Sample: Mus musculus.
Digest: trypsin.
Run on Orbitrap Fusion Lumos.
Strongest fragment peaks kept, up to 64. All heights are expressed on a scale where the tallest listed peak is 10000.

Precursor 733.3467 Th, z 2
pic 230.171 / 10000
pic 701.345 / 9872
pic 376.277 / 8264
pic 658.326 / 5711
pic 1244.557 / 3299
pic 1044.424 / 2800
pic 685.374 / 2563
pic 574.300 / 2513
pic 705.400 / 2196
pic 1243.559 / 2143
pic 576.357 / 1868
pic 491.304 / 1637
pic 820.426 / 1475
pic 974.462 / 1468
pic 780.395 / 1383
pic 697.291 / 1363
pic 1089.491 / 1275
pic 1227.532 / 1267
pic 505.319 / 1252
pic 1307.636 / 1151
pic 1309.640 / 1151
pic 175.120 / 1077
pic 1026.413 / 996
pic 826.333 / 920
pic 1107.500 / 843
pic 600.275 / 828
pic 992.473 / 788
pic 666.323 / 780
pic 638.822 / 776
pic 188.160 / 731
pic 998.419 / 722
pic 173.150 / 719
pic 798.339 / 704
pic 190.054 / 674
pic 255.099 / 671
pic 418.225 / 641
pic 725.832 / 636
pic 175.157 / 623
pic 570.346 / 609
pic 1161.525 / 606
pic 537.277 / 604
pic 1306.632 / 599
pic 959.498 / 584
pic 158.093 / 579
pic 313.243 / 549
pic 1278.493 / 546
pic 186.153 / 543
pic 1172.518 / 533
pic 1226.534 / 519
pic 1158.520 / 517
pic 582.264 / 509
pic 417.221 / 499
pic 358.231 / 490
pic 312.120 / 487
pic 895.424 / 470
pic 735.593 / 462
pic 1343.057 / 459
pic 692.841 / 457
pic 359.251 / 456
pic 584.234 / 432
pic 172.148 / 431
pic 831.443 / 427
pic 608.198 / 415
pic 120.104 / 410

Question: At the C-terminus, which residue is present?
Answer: K, that is, lysine.

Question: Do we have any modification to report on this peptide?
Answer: Yes, as follows: acetylation on the N-terminus, oxidation on M1 and a TMT 6/10/11-plex tag on K10.

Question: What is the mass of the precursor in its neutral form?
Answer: It is 1464.679 Da, since (m/z − 1.00728) × 2 gives that value.

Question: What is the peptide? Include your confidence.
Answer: (ac)-M(ox)EGNRDEAEK(tmt)
ID confidence: 0.99

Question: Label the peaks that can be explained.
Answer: {"tag ion": 230.171, "precursor-CH4SO 2+": 701.345, "y1": 376.277, "y8 2+": 574.300, "y4": 705.400, "y3": 576.357, "y5": 820.426, "b6-CH4SO": 697.291, "y2": 505.319, "b9-CH4SO": 1026.413, "b7-CH4SO": 826.333, "y9 2+": 638.822, "b1": 190.054, "b2-CH4SO": 255.099, "y7-NH3 2+": 537.277, "y6-NH3": 959.498, "b5-CH4SO": 582.264, "b3-CH4SO": 312.120, "y1-NH3": 359.251}

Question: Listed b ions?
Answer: b1.

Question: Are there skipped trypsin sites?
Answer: Missed cleavages: 1; C-terminal to R5.